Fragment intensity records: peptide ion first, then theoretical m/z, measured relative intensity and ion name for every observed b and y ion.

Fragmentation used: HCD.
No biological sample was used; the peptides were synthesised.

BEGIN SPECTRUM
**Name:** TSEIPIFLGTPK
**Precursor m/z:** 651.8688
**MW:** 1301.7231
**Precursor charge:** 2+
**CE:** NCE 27
mass  Height  annotation
872.524  100  y8
318.130  53  b3
436.766  14  y8 2+
431.214  14  b4
189.087  10  b2
985.608  6  y9
1114.651  6  y10
662.387  5  y6
244.166  3  y2
402.235  3  y4
775.471  2  y7
493.308  2  y9 2+
515.319  2  y5
345.213  2  y3
1201.683  1  y11
528.266  1  b5
788.419  1  b7
641.350  1  b6
147.113  1  y1
901.503  1  b8
958.524  1  b9
1059.572  1  b10
END SPECTRUM

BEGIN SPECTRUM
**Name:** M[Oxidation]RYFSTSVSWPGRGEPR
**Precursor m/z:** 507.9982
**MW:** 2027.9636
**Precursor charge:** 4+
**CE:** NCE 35
mass  Height  annotation
521.265  100  y9 2+
272.172  89  y2
614.315  51  y11 2+
570.799  36  y10 2+
384.709  31  y7 2+
175.119  24  y1
477.749  17  y8 2+
664.839  14  y12 2+
467.207  13  b3
701.308  10  b5
304.144  6  b2
708.355  6  y13 2+
889.387  4  b7
458.236  4  y4
802.355  3  b6
768.411  3  y7
351.157  2  b5 2+
336.183  1  y6 2+
256.809  1  y7 3+
234.107  1  b3 2+
END SPECTRUM

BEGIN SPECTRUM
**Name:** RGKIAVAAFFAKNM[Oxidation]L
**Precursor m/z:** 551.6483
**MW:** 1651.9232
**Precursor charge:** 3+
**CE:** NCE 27
mass  Height  annotation
739.381  100  y6
592.312  92  y5
384.248  54  b8 2+
886.449  51  y7
457.782  48  b9 2+
348.729  38  b7 2+
521.275  36  y4
767.489  35  b8
526.346  31  b5
625.414  29  b6
696.452  28  b7
957.486  26  y8
313.211  26  b6 2+
914.557  21  b9
1028.523  16  y9
393.180  16  y3
531.316  16  b10 2+
370.194  16  y6 2+
132.102  16  y1
761.422  16  b14 2+
455.309  16  b4
443.728  15  y7 2+
687.904  12  b13 2+
630.882  9  b12 2+
279.137  8  y2
748.918  7  y14 2+
263.677  4  b5 2+
566.835  4  b11 2+
342.225  2  b3
1132.663  2  b11
479.247  2  y8 2+
END SPECTRUM

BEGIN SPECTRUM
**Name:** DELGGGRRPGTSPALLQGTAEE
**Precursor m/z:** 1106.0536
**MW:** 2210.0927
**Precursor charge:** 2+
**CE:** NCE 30
mass  Height  annotation
1048.540  100  y21 2+
984.019  44  y20 2+
1032.527  29  b21 2+
841.427  11  b8
853.453  7  b17 2+
634.268  7  y6
968.006  7  b20 2+
685.326  6  b7
1028.526  6  y10
789.423  5  b16 2+
245.077  4  b2
732.881  4  b15 2+
506.209  4  y5
881.963  4  b18 2+
927.477  4  y19 2+
1370.680  3  y14
898.966  3  y18 2+
747.352  3  y7
870.455  3  y17 2+
932.487  3  b19 2+
676.339  3  b14 2+
277.103  2  y2
841.945  2  y16 2+
348.140  2  y3
1115.558  2  y11
148.060  1  y1
END SPECTRUM

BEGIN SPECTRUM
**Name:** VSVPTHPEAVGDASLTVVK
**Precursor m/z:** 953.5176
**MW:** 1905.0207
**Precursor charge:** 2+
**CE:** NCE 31
mass  Height  annotation
1285.700  100  y13
810.933  99  y16 2+
711.883  21  y14 2+
246.181  19  y2
860.467  18  y17 2+
621.336  17  b6
147.113  14  y1
717.451  13  y7
889.499  12  y9
781.396  12  b16 2+
446.297  11  y4
1189.585  10  b12
918.468  6  b9
1260.622  5  b13
674.331  4  b14 2+
345.250  4  y3
1017.536  4  b10
847.431  4  b8
988.567  4  y10
630.815  4  b13 2+
1460.738  3  b15
1059.604  3  y11
187.108  3  b2
END SPECTRUM

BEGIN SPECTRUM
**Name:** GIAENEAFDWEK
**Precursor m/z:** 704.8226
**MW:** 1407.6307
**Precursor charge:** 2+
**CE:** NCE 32
mass  Height  annotation
1038.453  100  y8
171.113  95  b2
795.367  94  y6
1238.532  87  y10
724.330  65  y5
577.262  59  y4
462.235  58  y3
242.150  50  b3
924.410  47  y7
1167.495  46  y9
147.113  22  y1
276.155  22  y2
371.193  6  b4
614.278  5  b6
485.235  2  b5
519.730  2  y8 2+
END SPECTRUM

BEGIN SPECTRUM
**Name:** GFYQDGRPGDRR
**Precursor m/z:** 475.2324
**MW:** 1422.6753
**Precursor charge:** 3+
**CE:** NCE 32
mass  Height  annotation
175.119  100  y1
610.300  70  y10 2+
528.768  57  y9 2+
464.739  46  y8 2+
331.220  36  y2
205.097  32  b2
166.114  29  y2 2+
300.664  10  y5 2+
600.321  7  y5
1093.470  6  b10
368.160  5  b3
625.289  3  b11 2+
824.369  3  b7
378.715  2  y6 2+
END SPECTRUM

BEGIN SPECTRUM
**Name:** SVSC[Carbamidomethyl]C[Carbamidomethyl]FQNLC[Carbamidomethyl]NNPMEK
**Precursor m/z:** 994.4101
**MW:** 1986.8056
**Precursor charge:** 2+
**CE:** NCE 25
mass  Height  annotation
892.365  100  y7
504.249  88  y4
901.360  72  y14 2+
1119.492  62  y9
1247.551  37  y10
1005.449  36  y8
1096.455  32  b9
857.844  23  y13 2+
732.334  19  y6
276.155  12  y2
147.113  11  y1
END SPECTRUM

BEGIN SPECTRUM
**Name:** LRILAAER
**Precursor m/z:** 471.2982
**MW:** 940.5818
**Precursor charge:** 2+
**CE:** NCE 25
mass  Height  annotation
175.119  100  y1
767.477  51  b7
672.404  39  y6
270.192  24  b2
559.320  17  y5
638.435  15  b6
446.236  14  y4
567.398  10  b5
414.756  8  y7 2+
496.361  7  b4
375.199  7  y3
383.277  4  b3
304.162  2  y2
319.721  1  b6 2+
384.242  1  b7 2+
336.706  1  y6 2+
END SPECTRUM

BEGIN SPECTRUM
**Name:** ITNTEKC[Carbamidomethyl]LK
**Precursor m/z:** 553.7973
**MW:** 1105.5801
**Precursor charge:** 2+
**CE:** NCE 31
mass  Height  annotation
497.255  100  y8 2+
892.456  53  y7
446.731  40  y7 2+
147.113  33  y1
993.503  32  y8
215.139  28  b2
778.413  16  y6
420.228  14  y3
548.323  14  y4
677.365  9  y5
960.482  9  b8
847.398  7  b7
389.710  7  y6 2+
260.197  7  y2
559.272  6  b5
END SPECTRUM

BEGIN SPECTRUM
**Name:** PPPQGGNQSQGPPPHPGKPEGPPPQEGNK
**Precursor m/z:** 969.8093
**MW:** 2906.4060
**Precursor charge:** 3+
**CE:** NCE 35
mass  Height  annotation
769.384  100  y7
1149.553  92  y11
1431.723  77  y14
923.458  74  y9
866.437  61  y8
195.113  55  b2
672.331  55  y6
1048.481  51  b11
776.369  27  b8
716.365  26  y14 2+
1021.496  24  b21 2+
318.177  20  y3
447.220  19  y4
1476.698  19  b15
1334.670  19  y13
575.278  17  y5
575.280  17  y11 2+
930.474  17  y18 2+
477.246  16  b5
420.224  16  b4
261.156  15  y2
END SPECTRUM